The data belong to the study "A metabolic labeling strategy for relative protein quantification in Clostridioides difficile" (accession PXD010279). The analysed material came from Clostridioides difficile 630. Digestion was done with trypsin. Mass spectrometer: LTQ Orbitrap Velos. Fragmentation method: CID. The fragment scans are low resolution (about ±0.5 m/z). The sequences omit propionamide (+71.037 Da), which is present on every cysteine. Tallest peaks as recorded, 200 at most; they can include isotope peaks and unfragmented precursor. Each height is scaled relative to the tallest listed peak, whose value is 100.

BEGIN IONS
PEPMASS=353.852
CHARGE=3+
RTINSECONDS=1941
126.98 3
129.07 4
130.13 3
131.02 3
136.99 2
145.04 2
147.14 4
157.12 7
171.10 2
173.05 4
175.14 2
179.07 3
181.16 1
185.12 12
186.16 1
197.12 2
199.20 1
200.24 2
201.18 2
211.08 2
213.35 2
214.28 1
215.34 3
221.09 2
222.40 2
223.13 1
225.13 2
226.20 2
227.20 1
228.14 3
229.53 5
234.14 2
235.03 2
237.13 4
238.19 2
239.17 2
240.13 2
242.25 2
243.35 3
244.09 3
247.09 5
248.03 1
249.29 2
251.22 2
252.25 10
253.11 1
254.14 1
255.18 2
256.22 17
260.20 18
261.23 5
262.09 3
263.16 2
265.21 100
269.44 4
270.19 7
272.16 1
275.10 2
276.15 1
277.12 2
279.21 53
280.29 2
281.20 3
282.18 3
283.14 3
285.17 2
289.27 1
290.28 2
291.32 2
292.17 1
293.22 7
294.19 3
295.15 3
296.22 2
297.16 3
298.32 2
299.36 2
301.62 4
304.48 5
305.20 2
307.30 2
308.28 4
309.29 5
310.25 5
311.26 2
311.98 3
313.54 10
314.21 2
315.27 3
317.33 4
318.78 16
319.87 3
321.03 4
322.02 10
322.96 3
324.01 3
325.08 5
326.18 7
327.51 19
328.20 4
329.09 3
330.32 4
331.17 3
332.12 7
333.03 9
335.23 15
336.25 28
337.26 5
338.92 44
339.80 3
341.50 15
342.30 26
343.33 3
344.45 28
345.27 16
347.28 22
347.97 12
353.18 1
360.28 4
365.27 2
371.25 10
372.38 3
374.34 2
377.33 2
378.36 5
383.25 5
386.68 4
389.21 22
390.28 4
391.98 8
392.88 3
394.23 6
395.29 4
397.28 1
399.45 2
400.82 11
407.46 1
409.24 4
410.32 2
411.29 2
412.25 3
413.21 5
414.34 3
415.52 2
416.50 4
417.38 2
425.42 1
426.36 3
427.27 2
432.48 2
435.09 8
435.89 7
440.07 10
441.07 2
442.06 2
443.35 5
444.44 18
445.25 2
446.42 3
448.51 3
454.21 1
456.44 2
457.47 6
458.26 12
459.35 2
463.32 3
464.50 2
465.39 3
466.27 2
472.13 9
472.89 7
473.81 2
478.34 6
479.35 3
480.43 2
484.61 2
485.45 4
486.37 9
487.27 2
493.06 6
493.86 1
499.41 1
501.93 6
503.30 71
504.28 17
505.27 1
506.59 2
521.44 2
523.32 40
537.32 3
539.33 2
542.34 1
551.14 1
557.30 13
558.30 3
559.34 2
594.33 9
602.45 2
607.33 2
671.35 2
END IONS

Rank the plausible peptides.
* GDREVNEIK (0.99)

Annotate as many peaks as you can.
503.30,y_4
279.21,b_5^2
336.25,b_6^2
389.21,y_3
260.20,y_2
444.44,y_7^2
504.28,y_4 13C
557.30,b_5
347.97,precursor-H2O^3
458.26,b_4
400.82,b_7^2
371.25,y_3-H2O
252.25,y_4^2
390.28,y_3 13C
147.14,y_1
173.05,b_2
558.30,b_5 13C
372.38,y_3-H2O 13C
459.35,b_4 13C

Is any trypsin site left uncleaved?
Cleavage did not occur after R3; the total is 1.

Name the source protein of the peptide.
Proline--tRNA ligase 1 (proS1, Q18CD2), residues 295 to 303.